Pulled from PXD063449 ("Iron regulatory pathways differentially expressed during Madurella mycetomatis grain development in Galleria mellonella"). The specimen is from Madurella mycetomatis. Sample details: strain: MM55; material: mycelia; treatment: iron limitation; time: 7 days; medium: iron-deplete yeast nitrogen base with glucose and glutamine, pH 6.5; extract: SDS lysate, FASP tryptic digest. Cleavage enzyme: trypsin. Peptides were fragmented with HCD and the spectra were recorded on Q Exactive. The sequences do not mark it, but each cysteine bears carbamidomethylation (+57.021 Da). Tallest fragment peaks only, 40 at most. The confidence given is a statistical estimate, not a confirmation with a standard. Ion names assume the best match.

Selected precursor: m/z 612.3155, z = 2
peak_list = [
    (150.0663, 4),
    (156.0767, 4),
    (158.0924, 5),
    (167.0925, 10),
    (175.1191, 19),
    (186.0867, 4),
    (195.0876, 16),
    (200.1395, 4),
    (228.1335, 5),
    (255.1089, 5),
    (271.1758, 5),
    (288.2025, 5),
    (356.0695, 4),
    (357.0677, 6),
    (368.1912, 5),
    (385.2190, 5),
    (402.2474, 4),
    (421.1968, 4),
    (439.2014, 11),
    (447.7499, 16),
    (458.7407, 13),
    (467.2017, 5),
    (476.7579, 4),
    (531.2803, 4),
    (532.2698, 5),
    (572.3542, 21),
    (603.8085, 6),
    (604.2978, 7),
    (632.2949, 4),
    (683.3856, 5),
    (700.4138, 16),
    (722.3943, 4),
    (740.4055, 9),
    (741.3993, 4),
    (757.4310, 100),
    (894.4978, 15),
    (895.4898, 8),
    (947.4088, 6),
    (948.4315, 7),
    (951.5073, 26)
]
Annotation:
mz,ion
158.0924,y1-NH3
167.0925,int GH-CO
175.1191,y1
186.0867,int QG
195.0876,int GH
200.1395,int LN-CO
228.1335,int LN
255.1089,b3-H2O
271.1758,y2-NH3
288.2025,y2
385.2190,y3-NH3
402.2474,y3
447.7499,y8 2+
467.2017,b5
572.3542,y5
603.8085,parent-NH3 2+
683.3856,y6-NH3
700.4138,y6
740.4055,y7-NH3
757.4310,y7
894.4978,y8
951.5073,y9
Best match: GSQGHGQGLNLR (firm, 99%)
Modified residues: none
Monoisotopic mass: 1222.6167 Da
Error: -0.2 ppm
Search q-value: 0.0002
From protein: Ketol-acid reductoisomerase, mitochondrial (MMYC01_202957, A0A175WE38)
Position in protein: 96-107
Taxon: Madurella mycetomatis
Observed mass: 1222.616 Da
Specificity: one end was not made by the enzyme
Residues whose order the peaks leave open: G1-Q3, G8-L9